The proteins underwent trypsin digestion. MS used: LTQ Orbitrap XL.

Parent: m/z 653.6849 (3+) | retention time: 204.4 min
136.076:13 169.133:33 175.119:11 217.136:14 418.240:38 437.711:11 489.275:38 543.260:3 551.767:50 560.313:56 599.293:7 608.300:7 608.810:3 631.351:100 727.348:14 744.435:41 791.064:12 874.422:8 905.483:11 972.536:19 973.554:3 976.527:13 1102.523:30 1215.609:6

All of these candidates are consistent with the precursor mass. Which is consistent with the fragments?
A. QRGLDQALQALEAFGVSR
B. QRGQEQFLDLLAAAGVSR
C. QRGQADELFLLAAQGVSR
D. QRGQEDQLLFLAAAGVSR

Candidate B. b and y ions matched in the spectrum: 3 for A, 14 for B, 2 for C and 9 for D.

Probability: 99%
Fragment matches:
631.351 y7+
560.313 y6+
551.767 b9++
744.435 y8+
418.240 y4+
489.275 y5+
1102.523 b9+
972.536 y10+
727.348 b6+
437.711 b7++
175.119 y1+
874.422 b7+
599.293 b5+
1215.609 b10+